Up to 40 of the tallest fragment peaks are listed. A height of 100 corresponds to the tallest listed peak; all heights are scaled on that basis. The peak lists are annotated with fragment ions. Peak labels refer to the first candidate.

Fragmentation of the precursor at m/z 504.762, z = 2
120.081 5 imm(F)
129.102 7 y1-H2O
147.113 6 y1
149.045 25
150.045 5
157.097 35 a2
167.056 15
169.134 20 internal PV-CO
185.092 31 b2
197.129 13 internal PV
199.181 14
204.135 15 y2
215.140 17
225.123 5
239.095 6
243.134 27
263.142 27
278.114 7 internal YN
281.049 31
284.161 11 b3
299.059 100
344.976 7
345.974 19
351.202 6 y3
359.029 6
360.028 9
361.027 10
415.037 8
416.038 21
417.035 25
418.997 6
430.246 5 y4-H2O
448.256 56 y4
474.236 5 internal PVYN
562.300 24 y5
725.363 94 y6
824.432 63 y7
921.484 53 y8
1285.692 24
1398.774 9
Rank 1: SPVYNPFGK (0.99)
Modified residues: none; Molecular formula: C48H69N11O13; Bond coverage: 8 of 8; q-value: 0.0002; Protein: Calpain-7-like isoform X1 (LOC113498687, A0A7E5W1U8); Taxon: Trichoplusia ni; Neutral mass: 1007.509 Da; Residues whose order the peaks leave open: none

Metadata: The study covers Spodoptera frugiperda and Trichoplusia ni. Experimental condition: strain: High Five; material: cells; extract: tryptic peptides, high pH reversed-phase prefractionated; method: MaxQuant Andromeda peak list, HCD FTMS. Protein cleavage by trypsin. Charge deconvolution was applied to those fragments whose charge was readable.